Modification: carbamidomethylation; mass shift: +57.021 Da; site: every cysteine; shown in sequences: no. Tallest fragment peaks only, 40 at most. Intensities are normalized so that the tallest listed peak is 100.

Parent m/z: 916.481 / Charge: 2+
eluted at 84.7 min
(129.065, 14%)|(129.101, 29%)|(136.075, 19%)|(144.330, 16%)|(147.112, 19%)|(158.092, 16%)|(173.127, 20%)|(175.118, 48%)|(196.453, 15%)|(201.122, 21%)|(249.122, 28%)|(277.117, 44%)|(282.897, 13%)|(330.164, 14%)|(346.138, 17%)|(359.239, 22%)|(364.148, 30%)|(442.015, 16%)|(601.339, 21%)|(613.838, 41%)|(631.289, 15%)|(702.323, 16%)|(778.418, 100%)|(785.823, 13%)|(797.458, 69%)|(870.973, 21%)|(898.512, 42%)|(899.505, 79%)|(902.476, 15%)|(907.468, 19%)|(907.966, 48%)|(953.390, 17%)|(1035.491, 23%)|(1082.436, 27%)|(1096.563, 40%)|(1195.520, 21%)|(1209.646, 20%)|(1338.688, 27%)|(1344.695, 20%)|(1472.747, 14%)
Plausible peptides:
  FESLELCRPVLQQGR	very high
PTMs: only the fixed ones | Elemental formula: C79H130N24O24S | Monoisotopic mass: 1830.9411 Da | Share of listed intensity explained: 61% | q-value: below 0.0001 | Stretches of unproven order: F1-E2, L4-E5, L6-R8, P9-V10, Q13-G14
Marked peaks: 778.418: y13^2 | 797.458: y7 | 907.966: p-NH3^2 | 175.118: y1 | 277.117: b2 | 613.838: y10^2 | 1096.563: y9-NH3 | 364.148: b3 | 249.122: a2 | 1338.688: y11-NH3 | 1035.491: b8 | 201.122: internal-SL | 601.339: y5 | 173.127: internal-SL-CO | 1209.646: y10-NH3 | 1344.695: b11 | 907.468: p-H2O^2 | 346.138: b3-H2O | 158.092: y1-NH3 | 330.164: internal-ESL | 1472.747: b12

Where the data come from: Taxon: Sparus aurata. Sample conditions: material: skin mucus; treatment: hypoxia. Digestion protease: trypsin. Acquisition instrument: Q Exactive.